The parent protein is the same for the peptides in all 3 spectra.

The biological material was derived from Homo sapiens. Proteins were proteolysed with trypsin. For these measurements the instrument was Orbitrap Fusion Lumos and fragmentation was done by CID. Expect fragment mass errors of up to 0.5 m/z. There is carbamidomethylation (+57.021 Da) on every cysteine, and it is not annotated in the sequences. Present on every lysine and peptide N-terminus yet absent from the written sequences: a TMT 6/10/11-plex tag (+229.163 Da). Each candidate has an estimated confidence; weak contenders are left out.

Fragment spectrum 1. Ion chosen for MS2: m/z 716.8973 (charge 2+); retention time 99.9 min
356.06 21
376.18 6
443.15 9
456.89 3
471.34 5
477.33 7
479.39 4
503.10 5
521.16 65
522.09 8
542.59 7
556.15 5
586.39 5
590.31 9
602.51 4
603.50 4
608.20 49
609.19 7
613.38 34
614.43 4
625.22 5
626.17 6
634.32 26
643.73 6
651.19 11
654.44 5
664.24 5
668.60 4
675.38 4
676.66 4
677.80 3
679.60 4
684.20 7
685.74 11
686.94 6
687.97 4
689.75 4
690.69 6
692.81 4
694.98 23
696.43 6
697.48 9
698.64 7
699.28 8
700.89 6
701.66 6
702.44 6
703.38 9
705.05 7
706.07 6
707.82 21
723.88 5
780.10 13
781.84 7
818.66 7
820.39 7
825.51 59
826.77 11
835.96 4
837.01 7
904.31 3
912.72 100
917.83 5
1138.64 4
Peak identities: b3 471.34, y4 521.16, y4 isotope 522.09, y5-18 590.31, y5 608.20, y5 isotope 609.19, b5 613.38, b5 isotope 614.43, y6-18 703.38, precursor-18^2+ 707.82, y7 820.39, b7 825.51, b8 912.72, b10 1138.64
Call: AAVAAVLSPEEF 99%

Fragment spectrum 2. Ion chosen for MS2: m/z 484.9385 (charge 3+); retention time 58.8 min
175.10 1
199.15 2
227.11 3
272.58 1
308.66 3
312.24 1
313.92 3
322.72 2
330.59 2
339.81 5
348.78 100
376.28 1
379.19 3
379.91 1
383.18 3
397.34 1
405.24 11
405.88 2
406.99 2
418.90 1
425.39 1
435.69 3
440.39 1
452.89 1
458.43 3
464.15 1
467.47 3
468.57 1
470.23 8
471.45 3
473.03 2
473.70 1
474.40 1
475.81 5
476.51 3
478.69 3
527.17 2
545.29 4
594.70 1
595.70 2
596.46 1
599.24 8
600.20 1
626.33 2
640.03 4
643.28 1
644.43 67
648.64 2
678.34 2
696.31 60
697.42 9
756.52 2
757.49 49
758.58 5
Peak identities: y6^2+ 348.78, b5^2+ 379.19, y3 383.18, y7^2+ 405.24, y4 470.23, b3 545.29, y5 599.24, y5 isotope 600.20, b10^2+ 640.03, b4 644.43, y6 696.31, y6 isotope 697.42, b5 757.49, b5 isotope 758.58
Call: LDSVLPESAHR 99%

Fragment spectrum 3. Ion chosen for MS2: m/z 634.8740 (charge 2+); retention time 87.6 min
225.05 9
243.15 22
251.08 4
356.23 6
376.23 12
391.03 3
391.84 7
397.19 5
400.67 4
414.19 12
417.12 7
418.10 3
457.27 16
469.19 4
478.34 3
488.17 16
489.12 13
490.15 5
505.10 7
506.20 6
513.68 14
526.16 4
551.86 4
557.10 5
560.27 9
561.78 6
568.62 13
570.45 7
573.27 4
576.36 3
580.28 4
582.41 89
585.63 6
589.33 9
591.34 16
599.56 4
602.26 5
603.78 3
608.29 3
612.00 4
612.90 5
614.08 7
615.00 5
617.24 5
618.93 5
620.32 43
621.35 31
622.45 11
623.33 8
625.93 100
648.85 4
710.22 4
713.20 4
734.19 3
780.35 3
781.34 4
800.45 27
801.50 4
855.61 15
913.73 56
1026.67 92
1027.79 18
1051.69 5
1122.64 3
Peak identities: y2-18 225.05, y2 243.15, y3 356.23, b2 457.27, b3 570.45, y5-18 580.28, b8^2+ 582.41, precursor-18^2+ 625.93, b5 800.45, b5 isotope 801.50, b6 913.73, b7 1026.67, b7 isotope 1027.79
Call: NIITEIIHS 99%

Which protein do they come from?
BPI fold-containing family B member 1 (BPIFB1, Q8TDL5).

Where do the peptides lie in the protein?
AAVAAVLSPEEF (291-302), LDSVLPESAHR (306-316), NIITEIIHS (424-432).

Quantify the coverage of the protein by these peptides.
32 of its 484 residues (7%).